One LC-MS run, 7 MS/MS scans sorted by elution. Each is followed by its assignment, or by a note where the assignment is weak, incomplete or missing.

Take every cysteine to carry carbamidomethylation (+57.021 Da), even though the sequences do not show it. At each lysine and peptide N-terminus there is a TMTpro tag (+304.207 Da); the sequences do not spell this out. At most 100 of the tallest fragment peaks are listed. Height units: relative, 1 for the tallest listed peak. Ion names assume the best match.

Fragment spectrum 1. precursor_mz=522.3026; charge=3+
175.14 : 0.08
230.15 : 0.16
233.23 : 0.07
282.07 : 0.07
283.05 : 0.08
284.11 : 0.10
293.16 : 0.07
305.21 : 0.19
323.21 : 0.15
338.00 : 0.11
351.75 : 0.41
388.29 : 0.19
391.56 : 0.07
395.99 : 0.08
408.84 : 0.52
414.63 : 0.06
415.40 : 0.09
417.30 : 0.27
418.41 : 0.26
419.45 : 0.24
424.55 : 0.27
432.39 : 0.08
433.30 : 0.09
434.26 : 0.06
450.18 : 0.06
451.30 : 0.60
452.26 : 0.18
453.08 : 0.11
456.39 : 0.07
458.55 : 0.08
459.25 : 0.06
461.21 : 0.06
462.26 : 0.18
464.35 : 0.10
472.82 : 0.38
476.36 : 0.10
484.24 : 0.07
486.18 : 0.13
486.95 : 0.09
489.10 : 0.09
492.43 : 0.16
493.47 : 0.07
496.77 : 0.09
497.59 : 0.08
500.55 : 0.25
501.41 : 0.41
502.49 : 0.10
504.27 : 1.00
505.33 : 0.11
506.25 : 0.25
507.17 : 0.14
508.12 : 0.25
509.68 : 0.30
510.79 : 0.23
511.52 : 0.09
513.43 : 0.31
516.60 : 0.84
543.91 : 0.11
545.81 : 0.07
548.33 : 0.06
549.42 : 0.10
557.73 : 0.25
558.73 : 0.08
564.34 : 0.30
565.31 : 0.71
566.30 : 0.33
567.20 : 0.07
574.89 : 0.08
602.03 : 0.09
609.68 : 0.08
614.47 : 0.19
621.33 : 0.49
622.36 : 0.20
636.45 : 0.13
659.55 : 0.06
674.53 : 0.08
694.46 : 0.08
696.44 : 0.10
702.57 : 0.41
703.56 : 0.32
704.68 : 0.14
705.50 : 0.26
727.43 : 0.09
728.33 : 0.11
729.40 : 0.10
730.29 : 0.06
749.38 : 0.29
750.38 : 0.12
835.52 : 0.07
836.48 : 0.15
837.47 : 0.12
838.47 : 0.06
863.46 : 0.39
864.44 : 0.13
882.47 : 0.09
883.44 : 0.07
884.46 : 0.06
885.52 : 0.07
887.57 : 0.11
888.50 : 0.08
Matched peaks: 175.14 -> y1 +R, 451.30 -> y3 +IY, 564.34 -> y4 +I, 621.33 -> y5 +G, 749.38 -> y6 +Q, 863.46 -> y7 +N, 432.39 -> y7(2+), 565.31 -> b2 +FL, 702.57 -> b3 +H, 351.75 -> b3(2+), 408.84 -> b4(2+) +N, 472.82 -> b5(2+) +Q, 501.41 -> b6(2+) +G, 614.47 -> b8(2+) +II, 557.73 -> b7(2+) or y9(2+), 516.60 -> parent-H2O(3+), 566.30 -> b2 iso1, 622.36 -> y5 iso1, 750.38 -> y6 iso1, 864.44 -> y7 iso1
Top hit: FLHNQGIIYR
P(correct): 0.99
Peptide ends: one end was not made by the enzyme

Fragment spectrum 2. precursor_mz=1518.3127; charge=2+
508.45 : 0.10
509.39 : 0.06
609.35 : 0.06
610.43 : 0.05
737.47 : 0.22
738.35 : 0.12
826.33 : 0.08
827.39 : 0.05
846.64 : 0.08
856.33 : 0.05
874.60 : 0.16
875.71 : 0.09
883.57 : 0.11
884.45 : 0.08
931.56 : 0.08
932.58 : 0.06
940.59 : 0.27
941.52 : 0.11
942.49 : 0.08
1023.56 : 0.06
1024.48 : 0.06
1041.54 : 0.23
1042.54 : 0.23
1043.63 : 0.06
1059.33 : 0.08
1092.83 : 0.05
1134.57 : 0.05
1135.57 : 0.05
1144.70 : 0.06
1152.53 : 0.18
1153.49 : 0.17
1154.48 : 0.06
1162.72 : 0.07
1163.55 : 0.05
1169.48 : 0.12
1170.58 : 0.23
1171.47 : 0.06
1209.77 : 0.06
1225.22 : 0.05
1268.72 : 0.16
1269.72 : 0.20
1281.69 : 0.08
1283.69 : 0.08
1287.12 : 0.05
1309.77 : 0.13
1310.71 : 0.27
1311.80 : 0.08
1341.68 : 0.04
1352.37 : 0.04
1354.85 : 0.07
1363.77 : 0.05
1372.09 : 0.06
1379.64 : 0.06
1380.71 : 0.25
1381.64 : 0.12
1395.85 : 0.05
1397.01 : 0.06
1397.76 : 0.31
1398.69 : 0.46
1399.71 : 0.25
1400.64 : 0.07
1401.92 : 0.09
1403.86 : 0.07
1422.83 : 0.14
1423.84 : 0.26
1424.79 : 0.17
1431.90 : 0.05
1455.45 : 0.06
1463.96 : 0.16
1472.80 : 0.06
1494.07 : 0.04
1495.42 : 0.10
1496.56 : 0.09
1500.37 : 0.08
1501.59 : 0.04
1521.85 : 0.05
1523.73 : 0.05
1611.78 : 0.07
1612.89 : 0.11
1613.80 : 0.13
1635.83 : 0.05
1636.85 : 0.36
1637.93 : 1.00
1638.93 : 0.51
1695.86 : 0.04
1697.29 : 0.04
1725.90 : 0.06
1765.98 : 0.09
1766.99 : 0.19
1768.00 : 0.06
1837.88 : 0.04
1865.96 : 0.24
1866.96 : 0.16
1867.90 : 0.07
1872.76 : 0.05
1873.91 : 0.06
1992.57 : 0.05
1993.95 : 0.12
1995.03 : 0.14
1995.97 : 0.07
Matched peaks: 508.45 -> y2 +GK, 609.35 -> y3 +T, 826.33 -> y5 +GC, 883.57 -> y6 +G, 940.59 -> y7 +G, 1041.54 -> y8 +T, 1169.48 -> y9 +Q, 1268.72 -> y10 +V, 1397.76 -> y11 +E, 1611.78 -> y13 +VD, 737.47 -> b1 +K, 874.60 -> b2 +H, 931.56 -> b3 +G, 1162.72 -> b5 +CA, 1309.77 -> b6 +F, 1422.83 -> b7 +L, 1521.85 -> b8 +V, 1636.85 -> b9 +D, 1765.98 -> b10 +E, 1023.56 -> y8-H2O, 1024.48 -> y8-NH3, 1152.53 -> y9-NH3, 1379.64 -> y11-H2O, 1380.71 -> y11-NH3, 1144.70 -> b5-H2O, 846.64 -> a2, 1281.69 -> a6, 738.35 -> b1 iso1, 827.39 -> y5 iso1, 875.71 -> b2 iso1, 932.58 -> b3 iso1, 941.52 -> y7 iso1, 1163.55 -> b5 iso1, 1381.64 -> y11-NH3 iso1
Top hit: KHGCAFLVDEVQTGGGCTGK selected as M+2
P(correct): 0.90
Competing matches: KHGCAFLVDEVQ(deam)TGGGCTGK selected as M+1 0.10
Either deamidation, or the instrument picked a heavier isotope.

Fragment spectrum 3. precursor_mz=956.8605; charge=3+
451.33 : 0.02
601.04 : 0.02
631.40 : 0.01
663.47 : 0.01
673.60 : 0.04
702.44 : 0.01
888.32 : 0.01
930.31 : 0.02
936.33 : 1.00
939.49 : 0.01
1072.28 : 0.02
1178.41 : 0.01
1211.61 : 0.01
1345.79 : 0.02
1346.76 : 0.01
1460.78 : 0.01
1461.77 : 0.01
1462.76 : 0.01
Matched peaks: no assignments
Top hit: ASM(ox)QPAQ(deam)IAEGAGITTRQQRK selected as M+1
P(correct): 0.15
Competing matches: ASM(ox)Q(deam)PAQIAEGAGITTRQQRK selected as M+1 0.10; ASM(ox)QPAQIAEGAGITTRQQ(deam)RK selected as M+1 0.10; ASM(ox)QPAQIAEGAGITTRQ(deam)QRK selected as M+1 0.10

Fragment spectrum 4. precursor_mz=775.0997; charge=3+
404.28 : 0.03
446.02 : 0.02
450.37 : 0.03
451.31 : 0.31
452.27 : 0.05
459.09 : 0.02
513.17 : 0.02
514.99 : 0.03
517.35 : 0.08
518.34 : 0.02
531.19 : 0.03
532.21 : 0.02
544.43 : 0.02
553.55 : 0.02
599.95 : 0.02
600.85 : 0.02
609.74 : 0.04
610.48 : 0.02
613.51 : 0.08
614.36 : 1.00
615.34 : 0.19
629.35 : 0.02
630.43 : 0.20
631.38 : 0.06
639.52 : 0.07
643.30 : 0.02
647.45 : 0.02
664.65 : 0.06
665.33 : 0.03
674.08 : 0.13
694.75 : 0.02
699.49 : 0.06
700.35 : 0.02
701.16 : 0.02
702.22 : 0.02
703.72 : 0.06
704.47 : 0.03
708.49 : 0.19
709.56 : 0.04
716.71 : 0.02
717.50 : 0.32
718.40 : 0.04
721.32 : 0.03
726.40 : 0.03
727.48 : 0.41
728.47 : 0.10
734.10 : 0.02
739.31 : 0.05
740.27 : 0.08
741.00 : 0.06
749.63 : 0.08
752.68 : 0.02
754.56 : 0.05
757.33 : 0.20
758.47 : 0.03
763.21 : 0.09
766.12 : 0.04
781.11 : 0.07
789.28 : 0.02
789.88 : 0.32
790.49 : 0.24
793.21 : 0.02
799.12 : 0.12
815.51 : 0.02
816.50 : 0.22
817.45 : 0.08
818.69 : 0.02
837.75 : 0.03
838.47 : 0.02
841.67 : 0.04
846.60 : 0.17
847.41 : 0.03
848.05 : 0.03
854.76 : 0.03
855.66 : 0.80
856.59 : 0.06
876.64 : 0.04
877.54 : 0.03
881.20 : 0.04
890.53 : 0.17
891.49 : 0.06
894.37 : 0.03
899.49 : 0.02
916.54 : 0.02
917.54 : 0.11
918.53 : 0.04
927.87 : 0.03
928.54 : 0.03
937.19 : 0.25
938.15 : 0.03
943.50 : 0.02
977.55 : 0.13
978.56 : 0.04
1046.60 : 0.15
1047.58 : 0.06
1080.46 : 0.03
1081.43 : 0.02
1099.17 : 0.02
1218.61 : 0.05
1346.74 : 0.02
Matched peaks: 451.31 -> y1 +K, 614.36 -> y2 +Y, 727.48 -> y3 +I, 890.53 -> y4 +Y, 977.55 -> y5 +S, 639.52 -> y8(2+) +N(deam)GQ, 754.56 -> y10(2+) +TE, 404.28 -> b1 +V, 517.35 -> b2 +I, 630.43 -> b3 +I, 816.50 -> b4 +W, 917.54 -> b5 +T, 1046.60 -> b6 +E, 1218.61 -> b8 +N(deam)G, 1346.74 -> b9 +Q, 674.08 -> b9(2+), 717.50 -> b10(2+) +S, 799.12 -> b11(2+) +Y, 855.66 -> b12(2+) +I, 937.19 -> b13(2+) +Y, 708.49 -> b10-H2O(2+), 789.88 -> b11-H2O(2+), 846.60 -> b12-H2O(2+), 452.27 -> y1 iso1, 518.34 -> b2 iso1, 615.34 -> y2 iso1, 631.38 -> b3 iso1, 728.47 -> y3 iso1, 817.45 -> b4 iso1, 891.49 -> y4 iso1, 918.53 -> b5 iso1, 978.56 -> y5 iso1, 1047.58 -> b6 iso1
Top hit: VIIWTEN(deam)GQSYIYK
P(correct): 0.95

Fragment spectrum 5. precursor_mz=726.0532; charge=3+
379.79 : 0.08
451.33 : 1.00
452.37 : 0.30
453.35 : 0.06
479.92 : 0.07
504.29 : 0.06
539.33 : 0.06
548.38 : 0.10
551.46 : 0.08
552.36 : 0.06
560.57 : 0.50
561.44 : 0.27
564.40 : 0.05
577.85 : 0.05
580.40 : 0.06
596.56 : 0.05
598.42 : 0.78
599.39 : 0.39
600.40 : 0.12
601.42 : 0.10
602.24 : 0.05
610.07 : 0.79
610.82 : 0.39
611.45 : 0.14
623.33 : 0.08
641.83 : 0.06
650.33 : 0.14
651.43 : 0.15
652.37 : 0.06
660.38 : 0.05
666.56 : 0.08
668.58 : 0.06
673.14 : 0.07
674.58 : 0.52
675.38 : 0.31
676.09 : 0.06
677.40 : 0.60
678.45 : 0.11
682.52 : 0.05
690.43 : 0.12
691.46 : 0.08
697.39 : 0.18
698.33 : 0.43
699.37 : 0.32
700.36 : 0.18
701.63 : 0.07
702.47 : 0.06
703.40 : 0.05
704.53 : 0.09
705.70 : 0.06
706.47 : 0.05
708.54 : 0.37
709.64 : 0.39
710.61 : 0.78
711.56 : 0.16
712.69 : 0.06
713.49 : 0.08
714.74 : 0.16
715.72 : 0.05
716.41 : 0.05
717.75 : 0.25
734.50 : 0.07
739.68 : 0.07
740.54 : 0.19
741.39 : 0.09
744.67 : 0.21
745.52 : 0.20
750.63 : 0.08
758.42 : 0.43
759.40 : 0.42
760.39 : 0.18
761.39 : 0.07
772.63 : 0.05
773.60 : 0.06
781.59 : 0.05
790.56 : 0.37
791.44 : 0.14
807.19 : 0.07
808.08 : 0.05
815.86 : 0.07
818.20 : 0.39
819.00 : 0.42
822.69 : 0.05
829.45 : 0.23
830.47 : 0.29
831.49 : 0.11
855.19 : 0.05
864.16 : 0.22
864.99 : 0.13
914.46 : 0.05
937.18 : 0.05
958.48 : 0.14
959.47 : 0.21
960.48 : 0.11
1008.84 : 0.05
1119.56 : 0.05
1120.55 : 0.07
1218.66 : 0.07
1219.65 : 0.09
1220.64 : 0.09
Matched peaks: 451.33 -> y1 +K, 598.42 -> y2 +F, 758.42 -> y3 +C, 829.45 -> y4 +A, 958.48 -> y5 +E, 698.33 -> b3 +N(deam)MF, 1119.56 -> b7, 560.57 -> b7(2+), 1218.66 -> b8 +V, 610.07 -> b8(2+), 674.58 -> b9(2+) +E, 709.64 -> b10(2+) +A, 580.40 -> y2-H2O, 551.46 -> b7-H2O(2+) or b2, 452.37 -> y1 iso1, 599.39 -> y2 iso1
Top hit: N(deam)MFPPNLVEACFK
P(correct): 0.80
Competing matches: NMFPPN(deam)LVEACFK 0.10
The fragments leave the site open.

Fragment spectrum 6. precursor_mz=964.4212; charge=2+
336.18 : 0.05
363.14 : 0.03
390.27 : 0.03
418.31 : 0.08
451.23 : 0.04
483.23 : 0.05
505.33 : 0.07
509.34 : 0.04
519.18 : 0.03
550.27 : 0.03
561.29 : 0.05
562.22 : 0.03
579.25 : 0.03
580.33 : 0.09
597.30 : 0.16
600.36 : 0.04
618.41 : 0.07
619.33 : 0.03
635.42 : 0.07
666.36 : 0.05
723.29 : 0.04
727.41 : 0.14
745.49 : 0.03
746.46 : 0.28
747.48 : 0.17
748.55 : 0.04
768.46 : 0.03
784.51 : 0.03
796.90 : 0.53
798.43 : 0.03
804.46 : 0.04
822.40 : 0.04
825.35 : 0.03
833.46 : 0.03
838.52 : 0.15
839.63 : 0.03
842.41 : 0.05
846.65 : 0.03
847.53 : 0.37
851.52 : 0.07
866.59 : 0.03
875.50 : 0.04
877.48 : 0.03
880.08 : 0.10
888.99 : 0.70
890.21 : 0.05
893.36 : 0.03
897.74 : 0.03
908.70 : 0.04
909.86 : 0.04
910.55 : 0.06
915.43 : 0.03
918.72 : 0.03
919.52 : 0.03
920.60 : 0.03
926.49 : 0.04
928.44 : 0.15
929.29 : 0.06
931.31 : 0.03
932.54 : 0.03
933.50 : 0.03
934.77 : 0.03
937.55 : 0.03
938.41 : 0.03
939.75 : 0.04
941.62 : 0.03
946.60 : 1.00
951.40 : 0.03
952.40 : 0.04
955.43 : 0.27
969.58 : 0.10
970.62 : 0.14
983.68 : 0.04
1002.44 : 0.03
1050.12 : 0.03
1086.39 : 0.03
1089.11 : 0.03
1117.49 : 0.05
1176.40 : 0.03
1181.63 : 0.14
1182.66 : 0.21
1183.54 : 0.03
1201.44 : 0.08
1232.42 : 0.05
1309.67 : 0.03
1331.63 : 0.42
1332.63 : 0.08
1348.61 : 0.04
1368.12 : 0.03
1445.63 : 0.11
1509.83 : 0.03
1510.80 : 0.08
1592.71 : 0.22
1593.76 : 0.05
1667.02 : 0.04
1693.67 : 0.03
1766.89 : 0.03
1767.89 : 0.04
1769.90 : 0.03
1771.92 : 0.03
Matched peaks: 336.18 -> y3 +TTD, 483.23 -> y4 +F, 597.30 -> y5 +N, 926.49 -> y8 +DDV, 1086.39 -> y9 +C, 1201.44 -> y10 +D, 1348.61 -> y11 +F, 509.34 -> b2 +GF, 580.33 -> b3 +A, 727.41 -> b4 +F, 842.41 -> b5 +D, 1002.44 -> b6 +C, 1117.49 -> b7 +D, 1331.63 -> b9 +DV, 1445.63 -> b10 +N, 1592.71 -> b11 +F, 1693.67 -> b12 +T, 579.25 -> y5-H2O, 955.43 -> parent-H2O(2+), 1332.63 -> b9 iso1, 1593.76 -> b11 iso1
Top hit: GFAFDCDDVNFTTD
P(correct): 0.99
Peptide ends: one end was not made by the enzyme

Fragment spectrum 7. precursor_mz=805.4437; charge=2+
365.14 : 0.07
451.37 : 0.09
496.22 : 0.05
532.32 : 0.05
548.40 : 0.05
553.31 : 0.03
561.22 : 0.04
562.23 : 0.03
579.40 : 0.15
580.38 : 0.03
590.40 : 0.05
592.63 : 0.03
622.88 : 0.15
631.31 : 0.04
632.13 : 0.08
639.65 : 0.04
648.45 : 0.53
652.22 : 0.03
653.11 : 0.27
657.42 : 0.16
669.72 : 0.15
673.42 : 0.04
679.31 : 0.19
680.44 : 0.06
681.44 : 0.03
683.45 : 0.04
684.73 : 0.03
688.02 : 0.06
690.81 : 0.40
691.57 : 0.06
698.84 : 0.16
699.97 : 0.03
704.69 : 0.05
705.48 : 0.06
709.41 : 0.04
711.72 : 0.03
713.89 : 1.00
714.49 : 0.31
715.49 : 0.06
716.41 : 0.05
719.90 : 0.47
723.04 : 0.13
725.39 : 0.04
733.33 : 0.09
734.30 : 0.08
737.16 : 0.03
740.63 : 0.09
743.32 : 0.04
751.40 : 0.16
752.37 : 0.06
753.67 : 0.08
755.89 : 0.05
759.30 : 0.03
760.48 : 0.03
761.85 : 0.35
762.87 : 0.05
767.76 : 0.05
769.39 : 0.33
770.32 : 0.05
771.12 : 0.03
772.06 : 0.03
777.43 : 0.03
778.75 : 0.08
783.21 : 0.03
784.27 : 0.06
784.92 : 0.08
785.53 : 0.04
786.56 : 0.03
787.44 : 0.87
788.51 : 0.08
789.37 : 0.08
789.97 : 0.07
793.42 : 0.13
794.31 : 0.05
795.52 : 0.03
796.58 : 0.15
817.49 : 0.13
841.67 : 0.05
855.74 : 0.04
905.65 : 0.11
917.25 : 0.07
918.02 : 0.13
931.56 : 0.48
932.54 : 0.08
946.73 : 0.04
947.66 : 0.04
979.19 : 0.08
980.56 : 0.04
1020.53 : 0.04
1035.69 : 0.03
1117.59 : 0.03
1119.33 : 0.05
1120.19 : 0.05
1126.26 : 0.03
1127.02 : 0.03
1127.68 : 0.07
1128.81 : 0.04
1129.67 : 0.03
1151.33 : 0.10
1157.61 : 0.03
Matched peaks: 679.31 -> y6, 793.42 -> y7 +N, 1020.53 -> y9 +NL, 590.40 -> b3 +TLA, 817.49 -> b5 +NL, 931.56 -> b6 +N, 1157.61 -> b8 +PE, 796.58 -> parent-H2O(2+), 680.44 -> y6 iso1, 794.31 -> y7 iso1, 932.54 -> b6 iso1
Top hit: TLANLNPESSLF
P(correct): 0.50

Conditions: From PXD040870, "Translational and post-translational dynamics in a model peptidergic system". This sample is of Rattus norvegicus origin. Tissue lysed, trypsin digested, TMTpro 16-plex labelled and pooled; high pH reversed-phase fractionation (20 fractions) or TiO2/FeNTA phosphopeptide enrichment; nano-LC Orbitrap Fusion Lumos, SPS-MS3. Experimental condition: strain: Sprague Dawley; material: supraoptic nucleus (neuronal cell bodies); group: treatments mixed within TMT plex: control and 48 h water deprivation; fraction: 13. Proteins were subjected to digestion with trypsin. Instrument and fragmentation method: Orbitrap Fusion Lumos, CID. MS2 resolution: low (0.5 m/z tolerance).